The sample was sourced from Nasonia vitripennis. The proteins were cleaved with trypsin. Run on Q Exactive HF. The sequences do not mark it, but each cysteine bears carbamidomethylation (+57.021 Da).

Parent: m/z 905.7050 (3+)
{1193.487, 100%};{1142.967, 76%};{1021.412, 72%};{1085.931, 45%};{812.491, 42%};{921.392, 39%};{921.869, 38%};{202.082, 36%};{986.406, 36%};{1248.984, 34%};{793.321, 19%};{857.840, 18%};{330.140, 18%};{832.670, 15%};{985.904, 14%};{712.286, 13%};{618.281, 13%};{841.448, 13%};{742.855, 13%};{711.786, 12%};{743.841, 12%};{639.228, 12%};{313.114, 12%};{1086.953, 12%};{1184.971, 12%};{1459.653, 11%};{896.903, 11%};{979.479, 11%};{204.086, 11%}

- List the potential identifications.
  {"SNQTNEAQQEYRDDDSSEAQEDR": "99%"}

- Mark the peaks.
  b2 at 202.08 | b3-NH3 at 313.11 | b3 at 330.14 | y5 at 618.28 | y12++ at 711.79 | y12++ iso1 at 712.29 | y13++ at 793.32 | y14++ at 857.84 | y8 at 921.39 | y15++ at 921.87 | y16++ at 985.90 | y17++ at 1021.41 | y18++ at 1085.93 | y19++ at 1142.97 | y20-NH3++ at 1184.97 | y20++ at 1193.49 | y21-NH3++ at 1248.98

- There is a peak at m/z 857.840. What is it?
  m/z 857.840 is labelled y14++, which refers to the last 14 residues (EYRDDDSSEAQEDR), charge 2+.

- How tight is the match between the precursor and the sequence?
  +0.3 ppm, based on a calculated m/z of 905.7047.

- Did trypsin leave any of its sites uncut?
  The sequence shows 1: after R12.